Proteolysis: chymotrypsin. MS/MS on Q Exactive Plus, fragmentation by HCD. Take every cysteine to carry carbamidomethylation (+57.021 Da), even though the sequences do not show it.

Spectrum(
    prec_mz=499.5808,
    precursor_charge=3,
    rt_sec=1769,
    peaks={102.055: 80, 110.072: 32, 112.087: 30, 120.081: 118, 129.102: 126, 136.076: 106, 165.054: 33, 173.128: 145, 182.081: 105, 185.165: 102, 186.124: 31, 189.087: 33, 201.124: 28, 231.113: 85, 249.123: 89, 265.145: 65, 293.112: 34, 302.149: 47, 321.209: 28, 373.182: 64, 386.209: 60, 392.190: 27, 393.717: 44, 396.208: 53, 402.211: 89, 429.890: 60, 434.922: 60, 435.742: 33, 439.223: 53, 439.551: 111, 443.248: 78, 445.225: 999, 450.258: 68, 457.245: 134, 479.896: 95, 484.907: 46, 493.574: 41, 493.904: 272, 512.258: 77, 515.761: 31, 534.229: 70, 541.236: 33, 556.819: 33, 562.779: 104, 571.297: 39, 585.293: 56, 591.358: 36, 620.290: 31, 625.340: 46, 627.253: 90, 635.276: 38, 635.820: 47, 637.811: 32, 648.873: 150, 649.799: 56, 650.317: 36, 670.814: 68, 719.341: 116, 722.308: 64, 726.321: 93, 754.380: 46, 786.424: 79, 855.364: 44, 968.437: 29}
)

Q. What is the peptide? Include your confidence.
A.
1. RTDRLEVCREY	secure

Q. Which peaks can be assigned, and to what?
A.
mz,ion
493.904,precursor-NH3^3
136.076,imm(Y)
182.081,y1
562.779,y8^2
726.321,y5
627.253,y4
102.055,imm(E)
512.258,b4-NH3
670.814,y10^2
265.145,b4^2
373.182,b3
386.209,b6^2
585.293,b9-NH3^2
625.340,b5-NH3
754.380,b6-NH3
855.364,y6
493.574,precursor-H2O^3
293.112,y2-H2O
435.742,b7^2
620.290,y9^2
515.761,b8^2
112.087,imm(R-NH3)

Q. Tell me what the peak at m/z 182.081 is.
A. The peak at m/z 182.081 is y1: the last residue (Y), charge 1+.

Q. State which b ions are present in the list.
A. b3, b4, b6, b7 and b8.